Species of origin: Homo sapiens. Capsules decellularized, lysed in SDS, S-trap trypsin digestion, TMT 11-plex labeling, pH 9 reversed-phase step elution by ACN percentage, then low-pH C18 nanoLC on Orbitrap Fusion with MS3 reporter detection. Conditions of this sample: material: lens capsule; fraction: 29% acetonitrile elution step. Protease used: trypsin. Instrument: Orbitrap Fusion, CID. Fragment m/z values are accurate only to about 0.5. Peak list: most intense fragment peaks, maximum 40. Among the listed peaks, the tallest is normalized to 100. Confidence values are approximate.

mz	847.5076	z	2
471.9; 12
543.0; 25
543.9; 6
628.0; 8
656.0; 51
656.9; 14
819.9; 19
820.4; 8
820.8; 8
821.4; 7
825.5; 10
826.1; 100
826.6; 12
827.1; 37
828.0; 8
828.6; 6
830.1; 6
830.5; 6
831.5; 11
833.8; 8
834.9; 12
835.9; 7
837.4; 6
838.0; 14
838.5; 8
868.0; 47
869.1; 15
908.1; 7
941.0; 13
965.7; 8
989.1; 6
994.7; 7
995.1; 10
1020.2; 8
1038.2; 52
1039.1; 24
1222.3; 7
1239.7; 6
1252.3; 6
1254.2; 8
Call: unknown